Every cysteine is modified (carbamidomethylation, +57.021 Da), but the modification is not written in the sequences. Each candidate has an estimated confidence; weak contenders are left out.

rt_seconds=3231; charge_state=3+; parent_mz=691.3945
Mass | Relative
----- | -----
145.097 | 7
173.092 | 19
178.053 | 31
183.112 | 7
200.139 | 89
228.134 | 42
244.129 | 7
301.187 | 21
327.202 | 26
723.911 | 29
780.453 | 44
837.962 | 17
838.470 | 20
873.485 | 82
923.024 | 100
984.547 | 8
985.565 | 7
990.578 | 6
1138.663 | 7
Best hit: NLVADLGTFRPTFVVAVPR
How sure: 0.90
Formula: C96H154N26O25
Monoisotopic mass: 2071.1578 Da
Error: +1.8 ppm
Bonds covered: 6 of 18
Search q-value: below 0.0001
Residues the ladder does not order: N1-L2, G7-R10, P11-R19
Ion assignments: y17 2+ = 923.024; a2 = 200.139; y16 2+ = 873.485; y14 2+ = 780.453; b2 = 228.134; y13 2+ = 723.911; b3 = 327.202; y15 2+ isotope = 838.470; y15 2+ = 837.962; y9 = 985.565

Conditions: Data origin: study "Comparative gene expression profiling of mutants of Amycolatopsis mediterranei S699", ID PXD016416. Sampled organism(s): Amycolatopsis mediterranei S699. Sample conditions: material: cells. Protein digestion was performed with trypsin. The mass spectrometer was Q Exactive.